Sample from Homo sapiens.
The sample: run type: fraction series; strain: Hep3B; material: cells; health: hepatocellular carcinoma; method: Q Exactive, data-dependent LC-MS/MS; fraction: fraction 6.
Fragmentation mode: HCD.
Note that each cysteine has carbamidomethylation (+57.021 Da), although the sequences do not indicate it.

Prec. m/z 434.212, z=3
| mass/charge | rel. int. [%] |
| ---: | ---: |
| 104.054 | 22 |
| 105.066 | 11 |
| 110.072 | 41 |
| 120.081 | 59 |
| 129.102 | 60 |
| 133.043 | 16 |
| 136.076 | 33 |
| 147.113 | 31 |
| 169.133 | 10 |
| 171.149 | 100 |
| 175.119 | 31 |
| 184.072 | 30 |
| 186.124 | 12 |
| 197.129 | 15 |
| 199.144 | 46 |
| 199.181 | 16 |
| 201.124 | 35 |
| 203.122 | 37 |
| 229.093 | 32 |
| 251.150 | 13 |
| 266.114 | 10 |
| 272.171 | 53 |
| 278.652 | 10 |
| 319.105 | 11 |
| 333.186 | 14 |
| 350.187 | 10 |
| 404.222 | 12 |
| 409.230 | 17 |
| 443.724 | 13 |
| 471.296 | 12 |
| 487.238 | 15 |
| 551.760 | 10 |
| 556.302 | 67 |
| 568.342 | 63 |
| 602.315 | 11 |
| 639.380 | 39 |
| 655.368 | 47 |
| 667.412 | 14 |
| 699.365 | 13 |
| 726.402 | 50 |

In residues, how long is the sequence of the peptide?
The peptide is 11 residues long.

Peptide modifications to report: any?
No.

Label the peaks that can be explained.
{"175.119": "y1 +R", "272.171": "y2 +P", "409.230": "y3 +H", "556.302": "y4 +F", "278.652": "y4 2+", "655.368": "y5 +V", "726.402": "y6 +A", "443.724": "y7 2+ +C", "487.238": "y8 2+ +S", "229.093": "b2 +NN", "319.105": "int SCA", "110.072": "H immonium", "120.081": "F immonium", "133.043": "C(cam) immonium"}

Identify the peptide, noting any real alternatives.
- NNVSCAVFHPR | 99%